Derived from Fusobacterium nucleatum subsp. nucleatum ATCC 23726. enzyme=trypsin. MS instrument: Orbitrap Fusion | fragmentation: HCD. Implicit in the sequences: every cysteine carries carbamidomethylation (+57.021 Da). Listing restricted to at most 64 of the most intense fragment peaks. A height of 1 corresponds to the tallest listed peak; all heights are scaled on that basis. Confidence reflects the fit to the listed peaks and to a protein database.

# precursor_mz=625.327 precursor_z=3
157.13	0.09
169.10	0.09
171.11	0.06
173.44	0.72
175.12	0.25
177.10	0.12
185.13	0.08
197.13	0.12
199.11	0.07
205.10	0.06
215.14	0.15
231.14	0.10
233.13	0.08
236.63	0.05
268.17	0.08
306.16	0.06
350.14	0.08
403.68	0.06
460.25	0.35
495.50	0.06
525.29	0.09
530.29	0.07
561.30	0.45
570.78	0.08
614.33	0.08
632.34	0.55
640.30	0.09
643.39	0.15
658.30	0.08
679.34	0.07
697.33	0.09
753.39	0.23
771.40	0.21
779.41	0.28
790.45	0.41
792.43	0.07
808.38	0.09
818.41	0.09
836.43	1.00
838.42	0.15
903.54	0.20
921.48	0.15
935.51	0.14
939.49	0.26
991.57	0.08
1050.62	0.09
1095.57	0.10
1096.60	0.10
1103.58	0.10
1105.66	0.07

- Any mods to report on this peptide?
  No.

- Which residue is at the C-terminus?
  Arginine [R].

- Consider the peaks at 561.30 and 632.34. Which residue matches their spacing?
  Gap of 71.04 observed, consistent with residue mass 71.04 for alanine (A).

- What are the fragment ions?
  836.43,y8
632.34,y6
561.30,y5
460.25,y4
779.41,y7
939.49,b9
175.12,y1
753.39,b7-H2O
771.40,b7
921.48,b9-H2O
215.14,a2
935.51,y9
177.10,internal GF-CO
1103.58,y11
1095.57,b11
169.10,internal PA
640.30,b6-H2O
818.41,y8-H2O
614.33,y6-H2O
658.30,b6
268.17,internal PAV
205.10,internal GF
171.11,internal LG

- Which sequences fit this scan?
  ELGDKDIPAVGFATGVER
ID confidence: 0.99
Runners-up: n/a

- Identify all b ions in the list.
  b6, b7, b9 and b11.

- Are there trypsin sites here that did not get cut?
  1, after K5.

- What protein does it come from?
  Histidine--tRNA ligase (hisS, Q8RGJ5), residues 293 to 310.

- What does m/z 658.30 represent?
  m/z 658.30 is labelled b6, which refers to the first 6 residues (ELGDKD), charge 1+.